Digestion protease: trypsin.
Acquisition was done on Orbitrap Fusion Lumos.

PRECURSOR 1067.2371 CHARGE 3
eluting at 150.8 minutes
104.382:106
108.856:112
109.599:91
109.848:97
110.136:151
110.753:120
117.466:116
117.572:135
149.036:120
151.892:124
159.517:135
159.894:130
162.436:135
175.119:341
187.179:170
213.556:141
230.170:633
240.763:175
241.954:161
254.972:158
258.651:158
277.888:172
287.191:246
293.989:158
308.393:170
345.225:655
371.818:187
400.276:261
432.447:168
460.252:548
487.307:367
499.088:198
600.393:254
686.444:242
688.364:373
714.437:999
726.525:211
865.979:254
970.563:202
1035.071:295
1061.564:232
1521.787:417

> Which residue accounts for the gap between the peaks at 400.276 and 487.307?
Observed difference: 87.031. Matching residue: serine (S). Residue mass: 87.032.

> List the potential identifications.
[+229.1629]-GISLNPEQWSQLK[+229.1629]EQISDIDDAVR, confident, 99%

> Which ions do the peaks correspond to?
714.437 [b(5)], 345.225 [y(3)], 230.170 [cleaved tag], 460.252 [y(4)], 688.364 [y(6)], 487.307 [b(3)], 175.119 [y(1)], 1035.071 [b(14)(2+)], 400.276 [b(2)], 865.979 [y(13)(2+)], 600.393 [b(4)], 287.191 [b(1)], 686.444 [a(5)], 1061.564 [precursor-17(3+)], 970.563 [b(13)(2+)]

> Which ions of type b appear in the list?
b1, b2, b3, b4, b5, b13 and b14.

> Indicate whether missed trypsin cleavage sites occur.
1 (after K13).

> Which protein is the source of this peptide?
Activated RNA polymerase II transcriptional coactivator p15 (FBXO28, A0ABI7YI93), residues 288 to 311.